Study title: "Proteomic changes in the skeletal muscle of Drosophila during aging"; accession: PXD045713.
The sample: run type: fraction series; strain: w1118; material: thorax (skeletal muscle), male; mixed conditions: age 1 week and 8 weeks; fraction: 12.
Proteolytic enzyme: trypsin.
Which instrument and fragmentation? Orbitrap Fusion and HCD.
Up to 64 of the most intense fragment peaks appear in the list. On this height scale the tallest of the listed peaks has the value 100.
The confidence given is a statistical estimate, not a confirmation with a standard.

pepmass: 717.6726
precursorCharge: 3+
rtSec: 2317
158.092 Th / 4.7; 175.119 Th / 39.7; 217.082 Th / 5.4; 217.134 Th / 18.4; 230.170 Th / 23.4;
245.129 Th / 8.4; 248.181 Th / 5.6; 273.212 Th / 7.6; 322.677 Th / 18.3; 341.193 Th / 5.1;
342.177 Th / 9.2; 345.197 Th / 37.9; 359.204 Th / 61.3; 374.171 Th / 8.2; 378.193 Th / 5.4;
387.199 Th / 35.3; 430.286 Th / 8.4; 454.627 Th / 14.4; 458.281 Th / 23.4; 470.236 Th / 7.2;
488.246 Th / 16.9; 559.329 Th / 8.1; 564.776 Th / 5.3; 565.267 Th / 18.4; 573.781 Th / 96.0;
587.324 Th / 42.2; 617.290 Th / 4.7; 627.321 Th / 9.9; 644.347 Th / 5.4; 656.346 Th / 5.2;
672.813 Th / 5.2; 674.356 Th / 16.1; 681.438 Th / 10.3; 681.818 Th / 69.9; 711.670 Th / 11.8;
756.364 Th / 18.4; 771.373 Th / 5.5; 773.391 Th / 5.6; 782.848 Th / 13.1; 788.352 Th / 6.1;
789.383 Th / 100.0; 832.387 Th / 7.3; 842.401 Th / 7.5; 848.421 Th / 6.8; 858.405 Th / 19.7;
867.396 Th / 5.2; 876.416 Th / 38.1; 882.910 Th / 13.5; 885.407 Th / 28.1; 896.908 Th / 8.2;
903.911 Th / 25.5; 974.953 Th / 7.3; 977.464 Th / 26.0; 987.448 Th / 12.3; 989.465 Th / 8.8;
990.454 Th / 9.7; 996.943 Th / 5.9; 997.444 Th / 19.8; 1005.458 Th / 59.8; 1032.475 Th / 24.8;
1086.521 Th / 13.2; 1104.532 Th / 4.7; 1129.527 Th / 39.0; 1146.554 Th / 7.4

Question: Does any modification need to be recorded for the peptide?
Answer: Yes, this peptide has a TMT 6/10/11-plex tag on the N-terminus.

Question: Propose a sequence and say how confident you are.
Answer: [+229.1629]-DLESDSEPFEEREPSR (99%)

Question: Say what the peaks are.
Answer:
| m/z | ion |
|---|---|
| 175.119 | y1+ |
| 359.204 | y3+ |
| 488.246 | y4+ |
| 644.347 | y5+ |
| 322.677 | y5++ |
| 773.391 | y6+ |
| 387.199 | y6++ |
| 1146.554 | y9+ |
| 573.781 | y9++ |
| 681.818 | y11++ |
| 782.848 | y13++ |
| 903.911 | y15++ |
| 345.197 | b1+ |
| 458.281 | b2+ |
| 587.324 | b3+ |
| 674.356 | b4+ |
| 789.383 | b5+ |
| 876.416 | b6+ |
| 1005.458 | b7+ |
| 832.387 | b12++ |
| 896.908 | b13++ |
| 158.092 | y1-NH3+ |
| 341.193 | y3-H2O+ |
| 342.177 | y3-NH3+ |
| 470.236 | y4-H2O+ |
| 627.321 | y5-NH3+ |
| 756.364 | y6-NH3+ |
| 378.193 | y6-H2O++ |
| 885.407 | y7-NH3+ |
| 1032.475 | y8-NH3+ |
| 1129.527 | y9-NH3+ |
| 564.776 | y9-H2O++ |
| 565.267 | y9-NH3++ |
| 672.813 | y11-H2O++ |
| 656.346 | b4-H2O+ |
| 771.373 | b5-H2O+ |
| 858.405 | b6-H2O+ |
| 987.448 | b7-H2O+ |
| 430.286 | a2+ |
| 559.329 | a3+ |
| 848.421 | a6+ |
| 977.464 | a7+ |
| 711.670 | prec-H2O+++ |
| 217.082 | internal-ES |
| 217.134 | internal-PF-CO |
| 245.129 | internal-PF |
| 374.171 | internal-EPF |
| 788.352 | internal-PFEERE |
| 230.170 | cleaved tag |

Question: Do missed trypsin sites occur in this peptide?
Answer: It contains 1, located after R12.

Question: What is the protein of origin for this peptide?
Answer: Protein lap4 (scrib, Q7KRY7), residues 430 to 445 (shared; other genes: 1).

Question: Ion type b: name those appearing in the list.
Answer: b1, b2, b3, b4, b5, b6, b7, b12 and b13.

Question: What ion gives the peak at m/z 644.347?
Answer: The annotation at m/z 644.347 is y5+, which stands for the last 5 residues (REPSR), charge 1+.